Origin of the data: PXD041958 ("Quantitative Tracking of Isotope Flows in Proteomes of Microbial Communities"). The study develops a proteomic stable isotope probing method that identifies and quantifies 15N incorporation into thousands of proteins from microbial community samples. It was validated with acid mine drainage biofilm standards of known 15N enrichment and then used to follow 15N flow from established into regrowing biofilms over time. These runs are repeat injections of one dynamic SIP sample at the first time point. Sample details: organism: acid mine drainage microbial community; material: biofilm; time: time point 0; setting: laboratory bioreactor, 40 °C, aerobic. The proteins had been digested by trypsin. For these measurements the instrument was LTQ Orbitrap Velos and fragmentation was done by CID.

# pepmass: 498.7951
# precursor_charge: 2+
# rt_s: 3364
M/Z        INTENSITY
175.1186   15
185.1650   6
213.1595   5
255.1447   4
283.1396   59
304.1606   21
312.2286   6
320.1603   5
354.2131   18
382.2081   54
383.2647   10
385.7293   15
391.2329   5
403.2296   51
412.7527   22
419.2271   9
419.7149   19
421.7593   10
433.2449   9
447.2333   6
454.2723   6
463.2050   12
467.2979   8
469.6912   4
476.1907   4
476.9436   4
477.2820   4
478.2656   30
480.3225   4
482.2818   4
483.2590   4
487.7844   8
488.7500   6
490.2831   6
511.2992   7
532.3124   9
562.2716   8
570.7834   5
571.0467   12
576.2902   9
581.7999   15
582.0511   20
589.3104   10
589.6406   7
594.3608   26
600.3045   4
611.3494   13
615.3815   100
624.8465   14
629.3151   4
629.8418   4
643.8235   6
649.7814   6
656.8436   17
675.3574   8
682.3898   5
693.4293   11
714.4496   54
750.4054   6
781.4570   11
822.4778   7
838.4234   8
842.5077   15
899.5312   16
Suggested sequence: PGQVLVVER 0.99
PTMs: none; Error: -0.7 ppm; Precursor neutral mass: 995.576 Da; Specificity: one end was not made by the enzyme; Residues the ladder does not order: L5-V6
Fragment assignments:
y1: 175.1186
y2: 304.1606
y3: 403.2296
y5: 615.3815
y6: 714.4496
y7: 842.5077
y7++: 421.7593
y8: 899.5312
b3: 283.1396
b4: 382.2081
b6: 594.3608
b7: 693.4293
b8: 822.4778
y7-H2O++: 412.7527
b5-H2O: 477.2820
b5-NH3: 478.2656
a3: 255.1447
a4: 354.2131
precursor-NH3++: 490.2831
int. VL-CO: 185.1650
int. VL: 213.1595
int. VLV: 312.2286